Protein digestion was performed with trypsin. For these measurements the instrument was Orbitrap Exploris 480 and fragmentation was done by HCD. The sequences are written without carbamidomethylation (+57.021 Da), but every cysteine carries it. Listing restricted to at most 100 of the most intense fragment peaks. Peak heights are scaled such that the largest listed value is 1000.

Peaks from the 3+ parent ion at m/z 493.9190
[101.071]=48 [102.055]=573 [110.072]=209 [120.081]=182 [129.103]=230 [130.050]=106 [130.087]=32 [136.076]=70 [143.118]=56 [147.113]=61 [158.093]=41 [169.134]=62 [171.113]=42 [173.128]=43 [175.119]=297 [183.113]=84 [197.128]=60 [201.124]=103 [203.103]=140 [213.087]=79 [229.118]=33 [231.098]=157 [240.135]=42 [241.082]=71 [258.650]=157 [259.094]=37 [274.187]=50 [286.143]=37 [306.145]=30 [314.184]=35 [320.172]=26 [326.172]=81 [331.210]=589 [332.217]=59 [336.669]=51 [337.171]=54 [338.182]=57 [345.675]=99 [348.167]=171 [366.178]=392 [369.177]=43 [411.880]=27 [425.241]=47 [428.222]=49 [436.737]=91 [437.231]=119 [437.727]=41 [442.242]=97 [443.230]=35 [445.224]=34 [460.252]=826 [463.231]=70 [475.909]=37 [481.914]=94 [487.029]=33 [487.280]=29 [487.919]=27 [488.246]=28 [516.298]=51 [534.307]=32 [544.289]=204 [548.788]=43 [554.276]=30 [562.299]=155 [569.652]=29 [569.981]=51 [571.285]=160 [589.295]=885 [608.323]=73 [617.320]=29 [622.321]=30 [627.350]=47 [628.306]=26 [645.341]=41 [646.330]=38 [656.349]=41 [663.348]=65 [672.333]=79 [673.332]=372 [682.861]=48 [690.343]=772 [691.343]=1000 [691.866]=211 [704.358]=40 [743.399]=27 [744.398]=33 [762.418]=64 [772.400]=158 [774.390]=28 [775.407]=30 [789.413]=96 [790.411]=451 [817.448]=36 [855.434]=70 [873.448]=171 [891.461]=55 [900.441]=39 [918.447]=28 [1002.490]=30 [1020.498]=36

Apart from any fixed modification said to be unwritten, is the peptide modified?
Negative.

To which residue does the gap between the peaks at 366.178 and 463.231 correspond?
The match is proline (P): gap 97.053, residue mass 97.053.

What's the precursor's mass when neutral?
1478.735 Da. Working: subtract the proton mass 1.00728 from the m/z, then multiply by 3.

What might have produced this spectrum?
EVHPVEVTEEGVR (firm, 99%)

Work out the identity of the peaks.
102.06	a_1
110.07	imm H
158.09	y_1-17
169.13	PV-28 internal
175.12	y_1
197.13	PV internal
201.12	a_2
203.10	TE-28 internal
213.09	TE-18 internal
229.12	b_2
231.10	TE internal
241.08	EE-18 internal
259.09	EE internal
274.19	y_2
286.14	y_5-18^2+
314.18	y_3-17
326.17	PVE internal
331.21	y_3
336.67	y_6-18^2+
337.17	b_6-18^2+
338.18	a_3
345.68	y_6^2+
348.17	b_3-18
366.18	b_3
425.24	PVEV internal
437.23	b_8-18^2+
442.24	y_4-18
443.23	y_4-17
445.22	b_4-18
460.25	y_4
463.23	b_4
487.92	p-18^3+
488.25	p-17^3+
534.31	a_5
544.29	b_5-18
548.79	y_10-18^2+
562.30	b_5
571.29	y_5-18
589.30	y_5
617.32	y_11-18^2+
663.35	a_6
672.33	y_6-18
673.33	b_6-18
690.34	y_6
691.34	b_6
762.42	a_7
772.40	b_7-18
789.41	y_7
790.41	b_7
873.45	b_8-18
891.46	b_8
900.44	y_8-18
918.45	y_8
1002.49	b_9-18
1020.50	b_9

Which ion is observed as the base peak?
m/z 691.343: b_6, the first 6 residues (EVHPVE), charge 1+.

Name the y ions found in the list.
y1, y2, y3, y4, y5, y6, y7 and y8.

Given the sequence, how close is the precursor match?
Error in ppm: -0.9 (calculated m/z 493.9195).

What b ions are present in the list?
b2, b3, b4, b5, b6, b7, b8 and b9.